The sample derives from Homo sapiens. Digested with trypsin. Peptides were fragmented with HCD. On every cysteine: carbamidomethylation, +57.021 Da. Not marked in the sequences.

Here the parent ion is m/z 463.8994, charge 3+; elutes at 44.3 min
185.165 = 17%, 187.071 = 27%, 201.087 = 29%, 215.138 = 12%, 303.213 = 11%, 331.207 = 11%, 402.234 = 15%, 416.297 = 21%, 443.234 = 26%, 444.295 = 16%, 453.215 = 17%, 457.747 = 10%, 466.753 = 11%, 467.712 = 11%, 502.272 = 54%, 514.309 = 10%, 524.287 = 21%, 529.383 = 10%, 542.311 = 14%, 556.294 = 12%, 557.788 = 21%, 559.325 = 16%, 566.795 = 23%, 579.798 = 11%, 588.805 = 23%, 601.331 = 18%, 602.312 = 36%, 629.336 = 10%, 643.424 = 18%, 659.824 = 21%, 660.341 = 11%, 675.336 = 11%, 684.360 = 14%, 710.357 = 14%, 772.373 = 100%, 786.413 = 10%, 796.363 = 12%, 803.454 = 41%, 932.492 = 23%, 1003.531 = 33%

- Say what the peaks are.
  b2 (187.071) | internal-AE (201.087) | y2 (303.213) | y6 2+ (402.234) | y3 (416.297) | y7-H2O 2+ (457.747) | y7 2+ (466.753) | y8 2+ (502.272) | y4 (529.383) | y9-H2O 2+ (557.788) | y9 2+ (566.795) | y10 2+ (602.312) | y5 (643.424) | y11 2+ (659.824) | y6 (803.454) | y7 (932.492) | y8 (1003.531)

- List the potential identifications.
  ADAEAECNILRK, 99%

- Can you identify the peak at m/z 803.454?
  m/z 803.454: y6, the last 6 residues (CNILRK), charge 1+.

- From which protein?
  SAGA-associated factor 29 (SGF29, Q96ES7), residues 68 to 79.